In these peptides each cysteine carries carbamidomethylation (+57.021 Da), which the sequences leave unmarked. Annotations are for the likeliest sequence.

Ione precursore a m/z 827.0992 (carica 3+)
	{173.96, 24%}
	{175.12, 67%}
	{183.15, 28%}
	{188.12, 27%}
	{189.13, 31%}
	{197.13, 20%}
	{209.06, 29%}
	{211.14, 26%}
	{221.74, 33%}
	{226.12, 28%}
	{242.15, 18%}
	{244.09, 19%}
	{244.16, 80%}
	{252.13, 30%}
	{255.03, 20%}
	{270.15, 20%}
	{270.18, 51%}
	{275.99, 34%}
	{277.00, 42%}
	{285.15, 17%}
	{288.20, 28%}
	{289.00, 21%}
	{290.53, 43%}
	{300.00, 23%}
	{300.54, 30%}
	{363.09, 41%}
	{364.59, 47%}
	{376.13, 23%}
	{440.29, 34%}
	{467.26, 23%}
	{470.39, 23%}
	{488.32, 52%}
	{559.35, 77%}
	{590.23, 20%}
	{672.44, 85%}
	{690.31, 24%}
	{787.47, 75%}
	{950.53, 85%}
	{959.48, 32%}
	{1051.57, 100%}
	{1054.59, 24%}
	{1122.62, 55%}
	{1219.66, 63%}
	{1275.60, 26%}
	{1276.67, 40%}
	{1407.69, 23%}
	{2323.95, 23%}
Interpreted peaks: 175.12 (y1), 226.12 (internal GPA), 244.09 (internal QD), 252.13 (internal PAT-H2O), 270.15 (internal PAT), 270.18 (b3), 288.20 (y2), 488.32 (y4), 559.35 (y5), 672.44 (y6), 787.47 (y7), 950.53 (y8), 959.48 (b9), 1051.57 (y9), 1122.62 (y10), 1219.66 (y11)
Putative peptide: LGVIDFQDALMGPATYDLASLLR
Estimated confidence: secure, 99%
Formula: C112H179N27O34S
Calculated monoisotopic mass: 2478.2828 Da
Precursor error: -2.9 ppm
Intensity explained: 49%
Source protein: Putative Phosphotransferase (NITMOv2_3741, A0A0K2GHM3)
Organism: Nitrospira moscoviensis
Measured neutral mass: 2478.276 Da
Residues the ladder does not order: L1-V3, I4-A9, L10-G12, S20-L21

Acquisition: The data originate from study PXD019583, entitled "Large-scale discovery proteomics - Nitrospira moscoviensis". Species: Nitrospira moscoviensis. Sample details: run type: fraction series; strain: M-1; genome: NZ_CP011801.1; material: cells; medium: NOB mineral salts medium with nitrite; setting: membrane bioreactor, steady state; extract: soluble protein fraction, high pH reversed-phase fractionated; fraction: high pH fraction 8. The digesting enzyme was trypsin. Analysis was carried out on Q Exactive.